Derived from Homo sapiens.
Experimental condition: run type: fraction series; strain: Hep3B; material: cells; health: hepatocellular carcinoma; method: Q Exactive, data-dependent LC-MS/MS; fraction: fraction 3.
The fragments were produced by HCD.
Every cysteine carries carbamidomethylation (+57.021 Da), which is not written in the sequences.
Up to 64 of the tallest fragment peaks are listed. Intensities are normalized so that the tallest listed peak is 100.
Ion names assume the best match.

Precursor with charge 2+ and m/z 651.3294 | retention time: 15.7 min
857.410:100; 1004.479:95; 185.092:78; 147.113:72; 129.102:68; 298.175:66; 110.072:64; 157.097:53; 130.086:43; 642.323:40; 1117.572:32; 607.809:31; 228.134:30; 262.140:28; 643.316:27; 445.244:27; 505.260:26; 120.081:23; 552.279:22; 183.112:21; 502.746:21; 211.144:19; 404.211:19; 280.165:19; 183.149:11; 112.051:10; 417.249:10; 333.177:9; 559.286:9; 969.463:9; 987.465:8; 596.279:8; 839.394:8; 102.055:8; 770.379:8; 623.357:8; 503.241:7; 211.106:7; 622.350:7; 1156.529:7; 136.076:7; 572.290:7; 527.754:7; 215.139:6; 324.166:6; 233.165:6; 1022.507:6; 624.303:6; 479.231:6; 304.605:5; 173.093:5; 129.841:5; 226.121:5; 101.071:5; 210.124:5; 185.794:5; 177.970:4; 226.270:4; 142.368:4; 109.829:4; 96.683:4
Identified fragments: immonium Q = 101.071; immonium H = 110.072; immonium F = 120.081; y1-H2O = 129.102; y1-NH3 = 130.086; y1 = 147.113; a2 = 157.097; int TA = 173.093; int PL-CO = 183.149; b2 = 185.092; int PL = 211.144; y2 = 262.140; b3-H2O = 280.165; b3 = 298.175; y3 = 333.177; y4 = 404.211; a4 = 417.249; b4 = 445.244; y9^2 = 502.746; y5 = 505.260; y10^2 = 559.286; y11^2 = 607.809; y6-H2O = 624.303; y6 = 642.323; b6-NH3 = 643.316; y7 = 770.379; y8-H2O = 839.394; y8 = 857.410; y9 = 1004.479; b10-H2O = 1022.507; y10 = 1117.572
Candidate peptides:
1. SPLFSQHTAADK (99%)
PTMs: none | Theoretical neutral mass: 1300.6412 Da | Mass error: +2.4 ppm | Bonds covered: 11 of 11 | Protein's organism: Homo sapiens | Neutral mass: 1300.644 Da | Stretches of unproven order: none